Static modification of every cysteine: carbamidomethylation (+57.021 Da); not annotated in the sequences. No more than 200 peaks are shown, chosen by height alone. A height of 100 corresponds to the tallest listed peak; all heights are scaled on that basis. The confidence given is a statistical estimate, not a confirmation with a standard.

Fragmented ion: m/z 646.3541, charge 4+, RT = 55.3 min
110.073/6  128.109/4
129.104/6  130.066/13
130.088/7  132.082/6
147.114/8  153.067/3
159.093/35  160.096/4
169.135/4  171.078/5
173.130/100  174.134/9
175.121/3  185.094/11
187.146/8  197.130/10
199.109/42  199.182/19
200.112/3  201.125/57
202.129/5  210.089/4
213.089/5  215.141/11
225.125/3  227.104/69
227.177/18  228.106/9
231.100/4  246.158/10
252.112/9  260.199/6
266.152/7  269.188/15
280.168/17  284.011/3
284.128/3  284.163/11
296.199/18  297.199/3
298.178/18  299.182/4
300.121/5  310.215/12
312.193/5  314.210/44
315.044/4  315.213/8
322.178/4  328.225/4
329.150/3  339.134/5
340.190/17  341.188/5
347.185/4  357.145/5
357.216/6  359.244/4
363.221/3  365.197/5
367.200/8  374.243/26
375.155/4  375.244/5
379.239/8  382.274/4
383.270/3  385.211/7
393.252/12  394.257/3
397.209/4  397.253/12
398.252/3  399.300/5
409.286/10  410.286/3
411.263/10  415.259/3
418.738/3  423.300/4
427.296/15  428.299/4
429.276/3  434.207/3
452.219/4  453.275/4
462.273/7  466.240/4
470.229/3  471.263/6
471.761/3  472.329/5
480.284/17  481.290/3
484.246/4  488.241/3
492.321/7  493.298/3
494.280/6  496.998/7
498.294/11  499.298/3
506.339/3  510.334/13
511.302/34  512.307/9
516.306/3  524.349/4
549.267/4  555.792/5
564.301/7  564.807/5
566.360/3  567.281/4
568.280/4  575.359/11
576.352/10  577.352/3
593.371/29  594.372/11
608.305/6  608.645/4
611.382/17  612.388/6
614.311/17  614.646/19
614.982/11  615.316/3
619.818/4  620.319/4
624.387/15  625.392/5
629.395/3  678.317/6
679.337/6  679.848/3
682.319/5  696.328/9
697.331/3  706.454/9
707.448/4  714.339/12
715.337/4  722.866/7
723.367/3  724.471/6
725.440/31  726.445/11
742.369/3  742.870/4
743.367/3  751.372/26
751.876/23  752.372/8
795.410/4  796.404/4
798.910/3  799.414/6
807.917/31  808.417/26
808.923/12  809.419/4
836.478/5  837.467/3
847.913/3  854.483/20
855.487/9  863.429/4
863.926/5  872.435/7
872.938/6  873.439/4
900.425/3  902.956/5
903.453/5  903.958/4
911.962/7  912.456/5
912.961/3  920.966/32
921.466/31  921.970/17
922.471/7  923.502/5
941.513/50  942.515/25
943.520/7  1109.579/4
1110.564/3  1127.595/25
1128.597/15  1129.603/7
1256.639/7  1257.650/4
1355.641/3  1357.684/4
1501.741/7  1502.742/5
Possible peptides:
1. SLLLTTIPQ[+0.9840]IGSTEWSETLHNLK [very strong, 99%]
Cleavages seen: 20 of 22; Source protein: S-methyl-5'-thioadenosine phosphorylase (MTAP, Q13126); Observed mass: 2581.387 Da; Stretches of unproven order: S1-L2
Fragment matches: 147.114 y1; 260.199 y2; 374.243 y3; 511.302 y4; 624.387 y5; 725.440 y6; 363.221 y6^2; 854.483 y7; 941.513 y8; 471.263 y8^2; 1127.595 y9; 564.301 y9^2; 1256.639 y10; 1357.684 y11; 722.866 y12^2; 1501.741 y13; 751.372 y13^2; 807.917 y14^2; 872.435 y15^2; 920.966 y16^2; 614.311 y16^3; 201.125 b2; 314.210 b3; 427.296 b4; 629.395 b6; 129.104 y1-H2O; 130.088 y1-NH3; 357.216 y3-NH3; 494.280 y4-NH3; 418.738 y7-H2O^2; 923.502 y8-H2O; 1109.579 y9-H2O; 1110.564 y9-NH3; 555.792 y9-NH3^2; 619.818 y10-H2O^2; 742.369 y13-H2O^2; 798.910 y14-H2O^2; 863.429 y15-H2O^2; 863.926 y15-NH3^2; 911.962 y16-H2O^2; 296.199 b3-H2O; 409.286 b4-H2O; 510.334 b5-H2O; 611.382 b6-H2O; 724.471 b7-H2O; 173.130 a2; 399.300 a4; 187.146 internal-LT-CO; 197.130 internal-LT-H2O; 199.109 internal-PQ[+0.9840]-CO; 199.182 internal-LL-CO; 213.089 internal-TE-H2O; 215.141 internal-LT; 227.104 internal-PQ[+0.9840]; 227.177 internal-LL; 231.100 internal-TE; 252.112 internal-HN; 310.215 internal-LLT-H2O; 312.193 internal-TIP; 328.225 internal-LLT; 340.190 internal-IPQ[+0.9840]; 365.197 internal-LHN; 375.155 internal-GSTE; 397.209 internal-PQ[+0.9840]IG; 429.276 internal-LLTT; 453.275 internal-IPQ[+0.9840]I; 484.246 internal-PQ[+0.9840]IGS; 110.073 immonium H; 159.093 immonium W; 160.096 immonium W M+1; 174.134 a2 M+1; 200.112 internal-PQ[+0.9840]-CO M+1; 202.129 b2 M+1; 228.106 internal-PQ[+0.9840] M+1; 315.213 b3 M+1; 375.244 y3 M+1; 410.286 b4-H2O M+1; 428.299 b4 M+1; 471.761 y8^2 M+1; 512.307 y4 M+1; 564.807 y9^2 M+1; 612.388 b6-H2O M+1; 614.646 y16^3 M+1; 614.982 y16^3 M+2; 615.316 y16^3 M+3; 620.319 y10-H2O^2 M+1; 625.392 y5 M+1; 723.367 y12^2 M+1; 726.445 y6 M+1; 742.870 y13-H2O^2 M+1; 743.367 y13-H2O^2 M+2; 751.876 y13^2 M+1; 752.372 y13^2 M+2; 799.414 y14-H2O^2 M+1; 808.417 y14^2 M+1; 808.923 y14^2 M+2; 809.419 y14^2 M+3; 855.487 y7 M+1; 872.938 y15^2 M+1; 873.439 y15^2 M+2; 912.456 y16-H2O^2 M+1; 912.961 y16-H2O^2 M+2; 921.466 y16^2 M+1; 921.970 y16^2 M+2; 922.471 y16^2 M+3; 942.515 y8 M+1; 943.520 y8 M+2; 1128.597 y9 M+1; 1129.603 y9 M+2; 1257.650 y10 M+1; 1502.742 y13 M+1

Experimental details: Sample: Homo sapiens. Protease: trypsin. The technique used to fragment the peptides was HCD.